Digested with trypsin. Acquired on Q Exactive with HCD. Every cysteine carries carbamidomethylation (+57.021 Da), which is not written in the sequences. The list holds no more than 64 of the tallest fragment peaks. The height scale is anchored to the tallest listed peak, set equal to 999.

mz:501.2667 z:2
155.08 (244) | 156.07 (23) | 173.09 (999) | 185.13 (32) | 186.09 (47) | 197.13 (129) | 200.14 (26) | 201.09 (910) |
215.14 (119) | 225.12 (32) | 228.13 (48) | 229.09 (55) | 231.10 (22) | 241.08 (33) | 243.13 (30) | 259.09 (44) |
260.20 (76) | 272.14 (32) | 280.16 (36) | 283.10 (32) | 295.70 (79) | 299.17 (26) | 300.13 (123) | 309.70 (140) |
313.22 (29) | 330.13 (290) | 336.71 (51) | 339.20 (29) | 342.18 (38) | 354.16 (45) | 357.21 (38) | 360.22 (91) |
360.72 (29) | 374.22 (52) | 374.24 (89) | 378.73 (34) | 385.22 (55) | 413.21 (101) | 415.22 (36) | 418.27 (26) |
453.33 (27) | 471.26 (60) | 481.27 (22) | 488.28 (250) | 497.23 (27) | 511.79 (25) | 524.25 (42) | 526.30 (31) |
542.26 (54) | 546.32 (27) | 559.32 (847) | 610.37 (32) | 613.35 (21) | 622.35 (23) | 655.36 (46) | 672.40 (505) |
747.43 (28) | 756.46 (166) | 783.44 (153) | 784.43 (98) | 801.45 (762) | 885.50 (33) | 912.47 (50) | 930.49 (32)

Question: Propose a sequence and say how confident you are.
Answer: {"AEEIANNIK": "99%"}

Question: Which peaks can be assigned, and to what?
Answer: a2 173.09, internal IA 185.13, internal AN 186.09, internal NI-CO 200.14, b2 201.09, internal EI-CO 215.14, internal EI-H2O 225.12, internal NI 228.13, internal NN 229.09, internal EE-CO 231.10, internal EE-H2O 241.08, internal EI 243.13, internal EE 259.09, y2 260.20, y5²⁺ 280.16, internal IAN 299.17, internal ANN 300.13, b3 330.13, y6²⁺ 336.71, internal NNI 342.18, y3-NH3 357.21, y3 374.24, internal IANN 413.21, y4-NH3 471.26, y4 488.28, y5 559.32, y6 672.40, y7-H2O 783.44, y7 801.45, y8-H2O 912.47, y8 930.49
Likely co-fragmented peptide: RKPVHEPLQTGIK (3+), giving y4 418.27, y5 546.32, b6 747.43, y7 756.46